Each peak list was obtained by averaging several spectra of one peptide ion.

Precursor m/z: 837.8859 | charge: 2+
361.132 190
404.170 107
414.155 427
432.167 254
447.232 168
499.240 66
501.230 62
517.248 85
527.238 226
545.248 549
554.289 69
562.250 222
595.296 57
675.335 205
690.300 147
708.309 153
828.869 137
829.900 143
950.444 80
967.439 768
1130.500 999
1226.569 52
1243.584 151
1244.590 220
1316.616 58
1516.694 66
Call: SADSALYEYLDGGWK
P(correct): 99%
Modified residues: none
Elemental formula: C76H107N17O26
Monoisotopic mass: 1673.7573 Da
Backbone bonds with an ion: 8 of 14
Residues the ladder does not order: S1-A2, D3-S4, E8-Y9, G12-K15
Labelled peaks:
b4	361.132
a5	404.170
b5-H2O	414.155
b5	432.167
y4	447.232
a6	517.248
b6-H2O	527.238
b6	545.248
y5	562.250
y6	675.335
b7-H2O	690.300
b7	708.309
precursor-H2O++	828.869
y8	967.439
y9	1130.500
y10-NH3	1226.569
y10	1243.584
y10 13C	1244.590
y13	1516.694

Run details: Organism(s): Zea mays. The data were collected using CID fragmentation.